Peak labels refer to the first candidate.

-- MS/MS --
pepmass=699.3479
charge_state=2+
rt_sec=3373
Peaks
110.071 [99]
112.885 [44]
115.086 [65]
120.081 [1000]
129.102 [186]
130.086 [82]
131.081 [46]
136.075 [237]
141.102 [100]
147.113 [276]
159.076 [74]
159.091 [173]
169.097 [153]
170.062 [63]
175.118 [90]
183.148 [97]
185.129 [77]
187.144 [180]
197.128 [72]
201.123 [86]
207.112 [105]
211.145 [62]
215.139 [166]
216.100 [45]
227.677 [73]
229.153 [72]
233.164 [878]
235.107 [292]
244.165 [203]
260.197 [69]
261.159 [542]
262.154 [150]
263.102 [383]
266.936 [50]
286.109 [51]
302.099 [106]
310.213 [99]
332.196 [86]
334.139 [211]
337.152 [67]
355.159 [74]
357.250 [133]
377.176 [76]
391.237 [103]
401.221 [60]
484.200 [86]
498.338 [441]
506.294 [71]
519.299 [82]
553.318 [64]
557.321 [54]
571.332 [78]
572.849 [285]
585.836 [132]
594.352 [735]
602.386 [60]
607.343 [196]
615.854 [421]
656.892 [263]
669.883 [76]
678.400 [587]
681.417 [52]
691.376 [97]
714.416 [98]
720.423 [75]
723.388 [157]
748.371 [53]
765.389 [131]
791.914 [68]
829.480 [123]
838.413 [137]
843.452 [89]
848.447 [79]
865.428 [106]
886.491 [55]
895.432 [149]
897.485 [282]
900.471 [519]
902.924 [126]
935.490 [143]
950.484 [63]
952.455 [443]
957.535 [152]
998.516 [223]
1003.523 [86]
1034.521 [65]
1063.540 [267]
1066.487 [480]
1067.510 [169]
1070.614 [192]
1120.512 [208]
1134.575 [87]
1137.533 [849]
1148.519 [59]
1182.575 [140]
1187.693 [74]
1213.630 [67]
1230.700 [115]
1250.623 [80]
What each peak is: 120.081 is imm(F); 129.102 is y1-H2O; 130.086 is y1-NH3; 147.113 is y1; 233.164 is a2; 260.197 is y2; 261.159 is b2; 332.196 is b3; 391.237 is y3; 519.299 is y4; 723.388 is y6; 838.413 is y7; 895.432 is y8; 952.455 is y9; 1066.487 is y10; 1120.512 is y11-NH3; 1137.533 is y11; 1250.623 is y12
Suggested sequence: FLANGGDGFQMIK (confident)
Chemical formula: C63H96N16O18S | Precursor mass error: +0.2 ppm | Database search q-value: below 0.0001 | Neutral mass: 1396.681 Da | Order not fixed by the main ion series: G8-F9

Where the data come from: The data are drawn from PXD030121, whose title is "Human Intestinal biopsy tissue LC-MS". The biological source of the sample is Homo sapiens. Cleaved with trypsin. Instrument and fragmentation method: Orbitrap Exploris 480, HCD.